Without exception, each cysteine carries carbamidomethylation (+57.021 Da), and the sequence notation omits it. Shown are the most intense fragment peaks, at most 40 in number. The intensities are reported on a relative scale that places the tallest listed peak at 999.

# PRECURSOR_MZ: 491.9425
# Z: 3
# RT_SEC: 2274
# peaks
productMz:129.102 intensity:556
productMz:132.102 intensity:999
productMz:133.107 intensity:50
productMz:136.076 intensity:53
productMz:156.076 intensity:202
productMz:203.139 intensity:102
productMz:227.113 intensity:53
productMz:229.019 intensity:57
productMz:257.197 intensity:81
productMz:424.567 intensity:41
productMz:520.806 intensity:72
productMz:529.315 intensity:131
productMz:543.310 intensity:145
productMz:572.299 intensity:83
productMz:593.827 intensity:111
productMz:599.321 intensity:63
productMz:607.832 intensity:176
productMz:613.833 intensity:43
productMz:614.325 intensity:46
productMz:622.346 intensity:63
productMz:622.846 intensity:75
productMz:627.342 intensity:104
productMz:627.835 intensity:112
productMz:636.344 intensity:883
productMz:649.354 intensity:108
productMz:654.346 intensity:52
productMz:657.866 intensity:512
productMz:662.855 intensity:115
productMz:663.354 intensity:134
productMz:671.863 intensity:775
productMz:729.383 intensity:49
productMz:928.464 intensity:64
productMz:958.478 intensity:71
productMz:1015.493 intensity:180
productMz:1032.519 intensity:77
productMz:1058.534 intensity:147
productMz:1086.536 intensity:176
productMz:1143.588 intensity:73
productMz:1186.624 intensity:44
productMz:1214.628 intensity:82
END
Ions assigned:
y(1)	132.10
y(2)	203.14
b(2)	257.20
b(2)(2+)	129.10
b(9)(2+)	543.31
b(10)(2+)	607.83
b(11)(2+)	636.34
b(12)(2+)	671.86
b(10)-NH3(2+)	599.32
b(11)-H2O(2+)	627.34
b(11)-NH3(2+)	627.84
b(12)-H2O(2+)	662.86
b(12)-NH3(2+)	663.35
y(1) 13C	133.11
Best match: KKSAQWRTVEGAL (prob. 90%)
Molecular formula: C65H108N20O19; Calculated monoisotopic mass: 1472.8100 Da; Error: -2.9 ppm; Cleavages seen: 5 of 12; From protein: MICOS complex subunit MIC60 (IMMT, Q16891); Position in protein: 269-281; Residues the ladder does not order: S3-V9

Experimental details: Sample: Homo sapiens. The proteins underwent Lys-N digestion. The measurements used Orbitrap Eclipse as the mass spectrometer and HCD for fragmentation.